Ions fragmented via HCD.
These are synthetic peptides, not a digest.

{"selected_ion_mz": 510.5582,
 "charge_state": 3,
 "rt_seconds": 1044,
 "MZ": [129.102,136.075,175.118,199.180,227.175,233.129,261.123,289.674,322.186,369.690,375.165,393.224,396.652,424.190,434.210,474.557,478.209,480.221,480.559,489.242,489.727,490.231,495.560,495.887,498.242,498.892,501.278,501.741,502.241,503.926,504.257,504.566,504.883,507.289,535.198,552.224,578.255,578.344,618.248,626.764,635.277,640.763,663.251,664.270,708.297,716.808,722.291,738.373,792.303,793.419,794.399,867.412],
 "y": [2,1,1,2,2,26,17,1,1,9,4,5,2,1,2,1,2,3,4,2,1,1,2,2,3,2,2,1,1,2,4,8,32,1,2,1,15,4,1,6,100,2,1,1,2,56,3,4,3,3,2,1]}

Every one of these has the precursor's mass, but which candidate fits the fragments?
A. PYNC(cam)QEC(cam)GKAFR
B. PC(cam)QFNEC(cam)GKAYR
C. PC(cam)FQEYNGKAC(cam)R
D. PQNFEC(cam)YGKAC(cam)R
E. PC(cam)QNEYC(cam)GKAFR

PYNC(cam)QEC(cam)GKAFR, candidate A. Matched fragment ions of the b and y series: 18 for A, 2 for B, 2 for C, 2 for D and 9 for E.

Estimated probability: 99%
Interpreted peaks: 136.08: Y immonium, 175.12: y1, 233.13: a2, 261.12: b2, 289.67: y5 2+, 322.19: y2, 369.69: y6 2+, 375.17: b3, 393.22: y3, 434.21: y7 2+, 478.21: y11 3+, 489.24: y8-H2O 2+, 489.73: y8-NH3 2+, 498.24: y8 2+, 504.88: p-NH3 3+, 535.20: b4, 578.26: y9 2+, 578.34: y5, 626.76: y10-NH3 2+, 635.28: y10 2+, 663.25: b5, 708.30: y11-NH3 2+, 716.81: y11 2+, 738.37: y6, 792.30: b6, 867.41: y7